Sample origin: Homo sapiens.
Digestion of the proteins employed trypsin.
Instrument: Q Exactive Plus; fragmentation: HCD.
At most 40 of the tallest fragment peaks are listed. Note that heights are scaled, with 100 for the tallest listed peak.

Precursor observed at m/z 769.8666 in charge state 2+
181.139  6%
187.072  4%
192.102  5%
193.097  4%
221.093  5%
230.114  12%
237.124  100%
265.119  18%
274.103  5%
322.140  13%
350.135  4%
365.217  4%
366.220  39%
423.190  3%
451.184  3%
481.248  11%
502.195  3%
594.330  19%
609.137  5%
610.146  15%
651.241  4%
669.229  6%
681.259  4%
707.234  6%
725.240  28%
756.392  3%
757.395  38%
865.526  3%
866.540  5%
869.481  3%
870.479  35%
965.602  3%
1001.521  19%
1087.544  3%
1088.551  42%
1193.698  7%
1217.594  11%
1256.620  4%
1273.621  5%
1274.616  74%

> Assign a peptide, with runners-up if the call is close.
TYGESMLYLDGQR[+6.0201], 0.99

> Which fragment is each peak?
181.139: y1; 366.220: y3; 481.248: y4; 594.330: y5; 757.395: y6; 870.479: y7; 1001.521: y8; 1088.551: y9; 1217.594: y10; 1274.616: y11; 265.119: b2; 322.140: b3; 451.184: b4; 651.241: b6-H2O; 237.124: a2; 423.190: a4; 187.072: internal GE; 193.097: internal YG-CO; 221.093: internal YG; 274.103: internal GES; 350.135: internal YGE

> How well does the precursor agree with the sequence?
Theoretical m/z = 769.8662, thus error = +0.5 ppm.

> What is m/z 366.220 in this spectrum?
m/z 366.220 is assigned as y3, that is, the last 3 residues (GQR), charge 1+.